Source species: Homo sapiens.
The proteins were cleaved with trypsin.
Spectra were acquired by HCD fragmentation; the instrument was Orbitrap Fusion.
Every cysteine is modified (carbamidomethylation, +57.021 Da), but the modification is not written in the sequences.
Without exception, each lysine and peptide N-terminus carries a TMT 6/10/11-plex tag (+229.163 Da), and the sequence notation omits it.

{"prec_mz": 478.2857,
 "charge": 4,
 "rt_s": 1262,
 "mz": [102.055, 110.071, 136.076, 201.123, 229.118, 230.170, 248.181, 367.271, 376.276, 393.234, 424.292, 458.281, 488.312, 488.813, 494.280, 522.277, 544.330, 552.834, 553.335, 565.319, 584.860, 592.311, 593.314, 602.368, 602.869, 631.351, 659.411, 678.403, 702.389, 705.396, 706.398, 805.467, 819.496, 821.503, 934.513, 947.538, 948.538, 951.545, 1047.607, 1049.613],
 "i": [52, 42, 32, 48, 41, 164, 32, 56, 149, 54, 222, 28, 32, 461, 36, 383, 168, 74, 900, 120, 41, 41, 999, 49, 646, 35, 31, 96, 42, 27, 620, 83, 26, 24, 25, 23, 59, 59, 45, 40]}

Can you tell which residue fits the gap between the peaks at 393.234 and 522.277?
Delta = 129.043; match: glutamate (E) (residue mass 129.043).

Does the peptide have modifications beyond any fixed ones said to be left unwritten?
Negative.

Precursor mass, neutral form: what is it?
Neutral mass = 4 × (m/z − 1.00728) = 1909.114 Da.

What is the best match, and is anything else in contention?
1. YEAIVEENKK, probability 0.99

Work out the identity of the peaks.
ion	m/z
imm E	102.055
imm Y	136.076
VE-CO internal	201.123
VE internal	229.118
tag ion	230.170
y_2^2+	367.271
y_1	376.276
b_1	393.234
y_3^2+	424.292
y_4^2+	488.813
a_2	494.280
b_2	522.277
y_5-H2O^2+	544.330
y_5^2+	553.335
a_3	565.319
b_3	593.314
y_6^2+	602.869
y_7^2+	659.411
a_4	678.403
b_4	706.398
b_5	805.467
b_6	934.513

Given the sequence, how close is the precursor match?
The calculated m/z is 478.2855, so the error is +0.4 ppm.

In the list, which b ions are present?
b1, b2, b3, b4, b5 and b6.